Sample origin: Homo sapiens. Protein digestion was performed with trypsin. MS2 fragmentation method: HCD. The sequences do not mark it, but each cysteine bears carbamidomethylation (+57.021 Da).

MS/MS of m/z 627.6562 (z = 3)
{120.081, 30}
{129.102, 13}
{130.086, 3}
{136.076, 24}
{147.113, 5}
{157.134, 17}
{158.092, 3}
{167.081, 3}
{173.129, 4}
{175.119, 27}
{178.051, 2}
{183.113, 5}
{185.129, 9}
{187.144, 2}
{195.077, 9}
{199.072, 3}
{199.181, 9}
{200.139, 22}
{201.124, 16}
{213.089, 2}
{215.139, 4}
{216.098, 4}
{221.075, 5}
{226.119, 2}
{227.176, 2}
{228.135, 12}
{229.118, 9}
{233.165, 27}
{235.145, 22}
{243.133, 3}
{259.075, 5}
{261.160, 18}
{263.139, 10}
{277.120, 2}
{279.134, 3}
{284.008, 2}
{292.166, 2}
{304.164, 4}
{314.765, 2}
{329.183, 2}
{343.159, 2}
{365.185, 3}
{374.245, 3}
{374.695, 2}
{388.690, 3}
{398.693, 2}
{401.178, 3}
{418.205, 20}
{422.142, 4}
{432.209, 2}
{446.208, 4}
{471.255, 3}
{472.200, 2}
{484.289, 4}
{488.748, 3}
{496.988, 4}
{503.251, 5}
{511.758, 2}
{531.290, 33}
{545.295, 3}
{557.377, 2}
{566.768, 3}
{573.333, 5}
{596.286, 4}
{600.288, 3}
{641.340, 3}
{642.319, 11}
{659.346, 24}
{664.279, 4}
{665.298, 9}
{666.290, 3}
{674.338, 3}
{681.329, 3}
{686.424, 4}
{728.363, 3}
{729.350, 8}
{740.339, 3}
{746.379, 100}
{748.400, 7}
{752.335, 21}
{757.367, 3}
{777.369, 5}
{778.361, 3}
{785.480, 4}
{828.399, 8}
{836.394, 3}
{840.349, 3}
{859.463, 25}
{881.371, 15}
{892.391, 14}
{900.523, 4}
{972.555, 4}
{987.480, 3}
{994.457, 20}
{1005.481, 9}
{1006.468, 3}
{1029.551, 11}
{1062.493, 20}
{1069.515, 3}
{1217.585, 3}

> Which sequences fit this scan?
  QM(+15.99)YKNLDLLSQLNER, 99%

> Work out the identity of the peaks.
175.119 y1+ | 304.164 y2+ | 418.205 y3+ | 531.290 y4+ | 659.346 y5+ | 746.379 y6+ | 859.463 y7+ | 972.555 y8+ | 511.758 b8++ | 158.092 y1-NH3+ | 401.178 y3-NH3+ | 641.340 y5-H2O+ | 642.319 y5-NH3+ | 728.363 y6-H2O+ | 729.350 y6-NH3+ | 259.075 b2-NH3+ | 422.142 b3-NH3+ | 664.279 b5-NH3+ | 777.369 b6-NH3+ | 388.690 b6-H2O++ | 892.391 b7-NH3+ | 446.208 b7-H2O++ | 1005.481 b8-NH3+ | 173.129 internal LS-CO | 183.113 internal LS-H2O | 199.181 internal LL-CO | 200.139 internal NL-CO | 201.124 internal LS | 216.098 internal SQ | 227.176 internal LL | 228.135 internal NL | 229.118 internal LD | 292.166 internal YK | 329.183 internal LSQ | 343.159 internal NLD | 471.255 internal KNLD | 136.076 immonium Y